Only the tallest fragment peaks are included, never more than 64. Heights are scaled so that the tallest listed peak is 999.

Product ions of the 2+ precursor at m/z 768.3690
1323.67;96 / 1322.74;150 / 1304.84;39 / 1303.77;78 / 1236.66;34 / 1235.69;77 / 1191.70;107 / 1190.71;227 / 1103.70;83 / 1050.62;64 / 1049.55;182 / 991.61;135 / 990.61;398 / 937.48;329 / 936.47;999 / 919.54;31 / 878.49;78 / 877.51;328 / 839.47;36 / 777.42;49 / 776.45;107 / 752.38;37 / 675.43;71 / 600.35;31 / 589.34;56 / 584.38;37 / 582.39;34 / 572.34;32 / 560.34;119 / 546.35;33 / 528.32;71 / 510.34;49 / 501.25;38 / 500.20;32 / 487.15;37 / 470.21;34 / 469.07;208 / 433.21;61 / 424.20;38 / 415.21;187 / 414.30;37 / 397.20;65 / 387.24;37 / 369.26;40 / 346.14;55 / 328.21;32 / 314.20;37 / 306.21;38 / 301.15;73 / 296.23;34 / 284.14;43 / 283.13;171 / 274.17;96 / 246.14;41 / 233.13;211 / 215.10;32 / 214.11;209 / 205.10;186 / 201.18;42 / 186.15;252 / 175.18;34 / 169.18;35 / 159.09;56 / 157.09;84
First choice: NVSWLPSYGPEMR [confident]
Elemental formula: C69H102N18O20S
Matched intensity: 49%
Bond coverage: 9 of 12
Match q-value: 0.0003
Species: Ruminiclostridium cellulolyticum
Observed mass: 1534.723 Da
Order taken from the database: N1-V2, G9-E11
Ions assigned:
| m/z | ion |
|---|---|
| 175.18 | y1 |
| 306.21 | y2 |
| 589.34 | y5 |
| 752.38 | y6 |
| 839.47 | y7 |
| 936.47 | y8 |
| 1049.55 | y9 |
| 1235.69 | y10 |
| 1322.74 | y11 |
| 214.11 | b2 |
| 301.15 | b3 |
| 487.15 | b4 |
| 600.35 | b5 |
| 157.09 | y1-H2O |
| 283.13 | b3-H2O |
| 582.39 | b5-H2O |
| 186.15 | a2 |
| 469.07 | y8^2 or b4-H2O |
| 159.09 | imm(W) |
| 937.48 | y8 13C |
| 1050.62 | y9 13C |
| 1236.66 | y10 13C |
| 1323.67 | y11 13C |

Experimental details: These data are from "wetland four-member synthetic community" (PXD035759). A four-species synthetic wetland community (cellulolytic fermenter, sulfate reducer, hydrogenotrophic and acetoclastic methanogens) was grown on cellulose for 7 days, with or without daily sulfate addition, to study cross-feeding and the response to sulfate intrusion. Experimental condition: organism: Ruminiclostridium cellulolyticum + Desulfovibrio vulgaris + Methanospirillum hungatei + Methanosaeta concilii; strain: H10 + Hildenborough + JF-1 + GP6; material: cells (quad-culture cell pellet); medium: modified VM medium with 10 g/L cellulose. Digestion of the proteins employed trypsin. Spectra from LTQ Orbitrap Elite, fragmentation method HCD. MS2 resolution: low (0.5 m/z tolerance).